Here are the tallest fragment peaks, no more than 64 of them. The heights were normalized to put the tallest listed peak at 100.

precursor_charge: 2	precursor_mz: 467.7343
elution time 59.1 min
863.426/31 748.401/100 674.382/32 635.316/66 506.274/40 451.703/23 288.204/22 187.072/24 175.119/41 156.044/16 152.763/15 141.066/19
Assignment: ADLEW(diox)LR (90%)
Mods: dioxidation on W5 | Chemical formula: C41H63N11O14 | Precursor mass error: -1.7 ppm | Source protein: Nebulin (Neb, A0A571BF58) | Protein's organism: Mus musculus
Assigned peaks:
175.12,y1
187.07,b2
288.20,y2
506.27,y3
635.32,y4
748.40,y5
863.43,y6

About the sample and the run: The sample was obtained from Mus musculus. Sample conditions: material: soleus muscle fiber sarcoplasm, laser-microdissected; extract: tryptic digest. Enzyme used for proteolysis: trypsin. Acquired on Q Exactive.